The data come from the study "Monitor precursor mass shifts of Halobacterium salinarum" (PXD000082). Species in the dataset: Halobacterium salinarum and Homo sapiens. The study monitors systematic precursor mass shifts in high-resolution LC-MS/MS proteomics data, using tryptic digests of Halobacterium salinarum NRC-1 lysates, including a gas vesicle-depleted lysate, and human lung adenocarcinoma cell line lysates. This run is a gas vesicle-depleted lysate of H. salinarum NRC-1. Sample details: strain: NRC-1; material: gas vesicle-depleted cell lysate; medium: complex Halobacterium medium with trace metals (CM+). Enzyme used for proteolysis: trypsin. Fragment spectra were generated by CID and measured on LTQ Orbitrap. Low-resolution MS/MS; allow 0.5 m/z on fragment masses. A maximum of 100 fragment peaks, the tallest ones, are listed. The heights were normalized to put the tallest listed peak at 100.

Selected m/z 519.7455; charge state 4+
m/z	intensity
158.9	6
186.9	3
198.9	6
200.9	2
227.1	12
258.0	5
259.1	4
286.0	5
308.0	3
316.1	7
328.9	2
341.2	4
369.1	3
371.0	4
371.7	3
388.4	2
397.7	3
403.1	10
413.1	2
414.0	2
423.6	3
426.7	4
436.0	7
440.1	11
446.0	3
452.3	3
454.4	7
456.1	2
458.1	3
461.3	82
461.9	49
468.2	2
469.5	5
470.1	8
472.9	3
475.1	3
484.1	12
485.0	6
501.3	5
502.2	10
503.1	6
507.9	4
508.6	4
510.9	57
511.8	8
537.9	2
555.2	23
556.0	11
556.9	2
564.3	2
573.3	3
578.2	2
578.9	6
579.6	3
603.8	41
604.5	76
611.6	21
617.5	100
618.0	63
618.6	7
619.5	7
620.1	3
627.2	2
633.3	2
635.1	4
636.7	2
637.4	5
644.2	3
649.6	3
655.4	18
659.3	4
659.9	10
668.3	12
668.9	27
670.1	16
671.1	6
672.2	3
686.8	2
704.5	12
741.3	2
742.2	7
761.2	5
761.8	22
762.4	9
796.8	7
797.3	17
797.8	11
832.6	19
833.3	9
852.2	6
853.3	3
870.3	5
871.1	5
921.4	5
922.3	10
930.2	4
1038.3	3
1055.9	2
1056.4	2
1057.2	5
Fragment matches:
| m/z | ion |
|---|---|
| 617.5 | y16(3+) |
| 461.3 | y7(2+) |
| 618.0 | b12-H2O(2+) |
| 510.9 | y8(2+) |
| 603.8 | y9(2+) |
| 555.2 | b6 |
| 761.8 | y12(2+) |
| 832.6 | y14(2+) |
| 797.3 | y13(2+) |
| 227.1 | b2 |
| 484.1 | b5 |
| 668.3 | y10(2+) |
| 403.1 | y9(3+) |
| 158.9 | immonium W |
| 870.3 | b9 |
| 921.4 | y7 |
| 413.1 | b4 |
| 741.3 | b8 |
| 1056.4 | b10 |
Likeliest peptide: ILDAAADAEWVPEHMHDR
Chance of being right: 99%
Modified residues: none; Elemental formula: C90H134N26O29S; Mass error: -0.1 ppm; Cleavages seen: 8 of 17; Protein's organism: Halobacterium salinarum; Observed mass: 2074.953 Da